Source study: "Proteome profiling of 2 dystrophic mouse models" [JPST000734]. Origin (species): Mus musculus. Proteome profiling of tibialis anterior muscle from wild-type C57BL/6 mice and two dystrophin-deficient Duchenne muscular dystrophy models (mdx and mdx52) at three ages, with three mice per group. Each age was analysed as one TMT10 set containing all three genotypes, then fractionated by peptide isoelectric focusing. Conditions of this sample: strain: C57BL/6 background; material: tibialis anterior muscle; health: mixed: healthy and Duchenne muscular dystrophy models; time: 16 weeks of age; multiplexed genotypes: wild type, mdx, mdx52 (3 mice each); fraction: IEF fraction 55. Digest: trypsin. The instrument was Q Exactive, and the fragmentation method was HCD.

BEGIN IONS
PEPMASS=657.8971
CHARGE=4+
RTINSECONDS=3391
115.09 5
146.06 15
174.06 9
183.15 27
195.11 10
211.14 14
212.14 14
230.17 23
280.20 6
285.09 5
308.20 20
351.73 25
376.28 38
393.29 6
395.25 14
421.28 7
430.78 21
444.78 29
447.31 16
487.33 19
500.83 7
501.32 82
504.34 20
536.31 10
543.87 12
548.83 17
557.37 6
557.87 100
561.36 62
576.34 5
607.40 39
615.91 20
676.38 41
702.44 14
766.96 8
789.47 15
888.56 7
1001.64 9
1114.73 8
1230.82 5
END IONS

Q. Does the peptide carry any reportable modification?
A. Yes, a TMT 6/10/11-plex tag on the N-terminus, a TMT 6/10/11-plex tag on K1, oxidation to kynurenine on W8 and a TMT 6/10/11-plex tag on K18.

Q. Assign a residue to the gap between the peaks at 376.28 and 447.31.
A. For a gap of 71.03, the match is alanine (A), with residue mass 71.04.

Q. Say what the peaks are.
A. 376.28 y1, 447.31 y2, 504.34 y3, 561.36 y4, 676.38 y5, 789.47 y6, 548.83 y9++, 351.73 b2++, 395.25 b3++, 888.56 b4, 444.78 b4++, 1001.64 b5, 501.32 b5++, 1114.73 b6, 557.87 b6++, 607.40 b7++, 702.44 b8++, 766.96 b9++, 183.15 int PI-CO, 195.11 int PP, 211.14 int PI, 308.20 int PPI, 421.28 int PPII, 536.31 int PPIID, 230.17 tag ion

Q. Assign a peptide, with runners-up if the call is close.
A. (tmt)-K(tmt)DSVLLVW(kyn)EPPIIDGGAK(tmt)
ID confidence: 0.90

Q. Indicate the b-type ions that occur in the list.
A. b2, b3, b4, b5, b6, b7, b8 and b9.